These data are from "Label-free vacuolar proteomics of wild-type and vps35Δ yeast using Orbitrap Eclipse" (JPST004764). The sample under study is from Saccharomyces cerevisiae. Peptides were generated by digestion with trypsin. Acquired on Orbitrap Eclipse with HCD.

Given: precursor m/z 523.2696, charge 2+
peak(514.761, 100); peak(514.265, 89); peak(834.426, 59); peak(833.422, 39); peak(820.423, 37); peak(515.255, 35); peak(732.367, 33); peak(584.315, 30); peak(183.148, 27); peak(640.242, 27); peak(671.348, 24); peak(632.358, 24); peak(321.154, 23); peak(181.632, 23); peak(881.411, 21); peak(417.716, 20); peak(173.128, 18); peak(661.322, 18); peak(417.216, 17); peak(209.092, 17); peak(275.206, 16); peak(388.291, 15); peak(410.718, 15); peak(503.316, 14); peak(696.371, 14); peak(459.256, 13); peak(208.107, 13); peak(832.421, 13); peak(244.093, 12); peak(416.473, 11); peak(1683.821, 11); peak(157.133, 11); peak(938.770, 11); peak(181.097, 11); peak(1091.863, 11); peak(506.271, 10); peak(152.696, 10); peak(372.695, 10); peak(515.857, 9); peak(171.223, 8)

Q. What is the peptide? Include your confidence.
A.
1. QPGMEDLKK	99%

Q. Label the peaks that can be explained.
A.
- precursor-NH3(2+), 514.761
- precursor-H2O(2+), 514.265
- y7, 820.423
- b6-H2O, 640.242
- y5, 632.358
- b8-H2O, 881.411
- b2-NH3, 209.092
- y2, 275.206
- y3, 388.291
- y7(2+), 410.718
- y4, 503.316
- b2-H2O, 208.107

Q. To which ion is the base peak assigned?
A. What appears at m/z 514.761 is precursor-NH3(2+), namely the whole peptide after loss of ammonia.

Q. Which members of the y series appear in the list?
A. y2, y3, y4, y5 and y7.